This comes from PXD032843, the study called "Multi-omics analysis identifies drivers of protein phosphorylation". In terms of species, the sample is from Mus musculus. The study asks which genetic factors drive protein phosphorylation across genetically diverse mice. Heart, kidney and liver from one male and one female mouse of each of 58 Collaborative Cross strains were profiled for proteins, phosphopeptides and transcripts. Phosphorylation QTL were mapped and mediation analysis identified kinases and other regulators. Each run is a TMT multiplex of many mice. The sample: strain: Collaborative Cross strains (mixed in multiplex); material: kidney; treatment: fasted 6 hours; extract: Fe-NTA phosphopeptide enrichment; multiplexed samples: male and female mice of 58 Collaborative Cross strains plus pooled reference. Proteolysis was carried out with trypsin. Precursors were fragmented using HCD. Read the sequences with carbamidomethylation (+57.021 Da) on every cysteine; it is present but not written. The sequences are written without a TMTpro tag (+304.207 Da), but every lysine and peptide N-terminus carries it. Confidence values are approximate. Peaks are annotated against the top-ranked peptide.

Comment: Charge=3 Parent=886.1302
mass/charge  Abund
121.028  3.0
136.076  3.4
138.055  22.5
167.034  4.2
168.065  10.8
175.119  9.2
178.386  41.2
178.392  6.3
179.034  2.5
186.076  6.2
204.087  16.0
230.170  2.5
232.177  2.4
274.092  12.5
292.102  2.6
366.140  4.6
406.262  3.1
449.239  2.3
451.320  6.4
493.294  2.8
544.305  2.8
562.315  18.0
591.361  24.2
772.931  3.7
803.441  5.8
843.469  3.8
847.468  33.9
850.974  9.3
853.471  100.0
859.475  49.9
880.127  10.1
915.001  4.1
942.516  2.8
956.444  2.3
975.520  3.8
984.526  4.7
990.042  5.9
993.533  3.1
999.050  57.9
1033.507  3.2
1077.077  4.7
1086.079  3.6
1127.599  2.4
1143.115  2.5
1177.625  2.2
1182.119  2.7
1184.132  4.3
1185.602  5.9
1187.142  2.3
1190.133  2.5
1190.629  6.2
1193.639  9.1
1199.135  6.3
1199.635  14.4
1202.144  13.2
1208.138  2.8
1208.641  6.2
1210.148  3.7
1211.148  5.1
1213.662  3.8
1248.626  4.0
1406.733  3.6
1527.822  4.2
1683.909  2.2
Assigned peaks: {"y1 +R": 175.119, "y5": 591.361, "y7 +PD": 803.441, "y15^2": 772.931, "y17^2 +GV": 850.974, "y18^2 +Q": 915.001, "y20^2 +PA": 999.050, "b1 +T": 406.262, "b2 +S": 493.294, "b6": 956.444, "b18^2": 1033.507, "y8-17": 942.516, "y11-17": 1213.662, "y15-17": 1527.822, "y17-17": 1683.909, "y20-18^2": 990.042, "y22-98^2": 1077.077, "b3-98": 562.315, "b18-98^2": 984.526, "b21-98^2": 1143.115, "precursor-98^3": 853.471, "precursor-18^3": 880.127}
Proposed peptide: TSS(+79.97)PAQGVGASVSALRPDLGFVR, probability 0.90
Monoisotopic mass: 2655.3706 Da; Explained intensity: 45%; Bonds covered: 9 of 22; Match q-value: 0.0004; Protein: Plasmolipin (Pllp, Q9DCU2); Position in protein: 12-34; Species: Mus musculus